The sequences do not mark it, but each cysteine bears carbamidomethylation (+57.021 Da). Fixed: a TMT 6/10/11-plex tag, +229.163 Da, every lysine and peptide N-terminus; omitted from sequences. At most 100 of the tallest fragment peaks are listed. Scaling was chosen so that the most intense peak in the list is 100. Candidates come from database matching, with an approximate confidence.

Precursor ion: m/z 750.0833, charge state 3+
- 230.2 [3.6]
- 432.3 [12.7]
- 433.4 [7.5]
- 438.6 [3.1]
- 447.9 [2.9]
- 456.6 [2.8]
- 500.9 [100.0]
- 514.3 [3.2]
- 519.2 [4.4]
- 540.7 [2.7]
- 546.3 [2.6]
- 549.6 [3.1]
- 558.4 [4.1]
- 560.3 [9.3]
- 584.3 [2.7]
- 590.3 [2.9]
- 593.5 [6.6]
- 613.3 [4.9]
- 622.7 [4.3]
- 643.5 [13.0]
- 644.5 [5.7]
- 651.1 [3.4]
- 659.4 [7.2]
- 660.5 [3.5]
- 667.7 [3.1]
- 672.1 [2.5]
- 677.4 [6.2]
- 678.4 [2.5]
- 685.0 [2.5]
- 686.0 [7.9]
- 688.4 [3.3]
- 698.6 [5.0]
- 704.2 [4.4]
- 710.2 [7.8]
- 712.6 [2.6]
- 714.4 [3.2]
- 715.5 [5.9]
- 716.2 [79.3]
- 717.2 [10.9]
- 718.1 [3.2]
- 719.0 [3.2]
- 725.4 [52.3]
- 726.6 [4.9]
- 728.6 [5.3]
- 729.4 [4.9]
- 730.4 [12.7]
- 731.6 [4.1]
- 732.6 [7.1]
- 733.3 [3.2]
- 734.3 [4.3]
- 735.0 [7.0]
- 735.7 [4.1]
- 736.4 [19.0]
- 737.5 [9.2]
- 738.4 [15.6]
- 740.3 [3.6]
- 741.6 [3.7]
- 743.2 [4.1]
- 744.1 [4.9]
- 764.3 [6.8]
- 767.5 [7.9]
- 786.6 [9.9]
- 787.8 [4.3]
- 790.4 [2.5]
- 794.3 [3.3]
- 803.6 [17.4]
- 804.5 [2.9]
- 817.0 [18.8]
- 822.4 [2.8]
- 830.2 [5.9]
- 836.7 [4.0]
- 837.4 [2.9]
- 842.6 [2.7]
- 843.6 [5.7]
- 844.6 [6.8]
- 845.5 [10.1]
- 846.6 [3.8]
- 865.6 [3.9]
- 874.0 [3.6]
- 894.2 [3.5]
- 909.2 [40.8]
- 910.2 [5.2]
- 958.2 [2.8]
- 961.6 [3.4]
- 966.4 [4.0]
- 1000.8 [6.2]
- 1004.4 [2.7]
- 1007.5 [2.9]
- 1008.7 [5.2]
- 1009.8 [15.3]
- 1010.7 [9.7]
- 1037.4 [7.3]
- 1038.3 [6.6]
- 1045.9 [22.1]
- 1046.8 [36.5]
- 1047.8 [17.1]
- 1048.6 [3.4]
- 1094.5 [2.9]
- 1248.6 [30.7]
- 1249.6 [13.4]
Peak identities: b2 (432.3), y5++ (500.9), b3 (519.2), b4 (590.3), y4 (643.5), y4 isotope (644.5), b5 (677.4), b5 isotope (678.4), b16+++ (725.4), a6 (736.4), b6 (764.3), y12++ (786.6), b13++ (803.6), y15++ (909.2), y5 (1000.8), b12 (1248.6), b12 isotope (1249.6)
Best candidate: SDSASSPSGGADKPLKG
Probability correct: 99%
Modified residues: only the fixed ones
Molecular formula: C87[13C]12H165N22[15N]3O33
Theoretical neutral mass: 2247.2315 Da
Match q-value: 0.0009
Organism: Homo sapiens
Precursor neutral mass: 2247.228 Da

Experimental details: In terms of species, the sample is from Homo sapiens. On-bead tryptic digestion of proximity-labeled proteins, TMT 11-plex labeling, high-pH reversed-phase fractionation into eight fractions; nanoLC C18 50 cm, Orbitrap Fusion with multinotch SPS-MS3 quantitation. The digesting enzyme was trypsin. Instrument = Orbitrap Fusion; fragmentation = CID. Fragment m/z values are accurate only to about 0.5.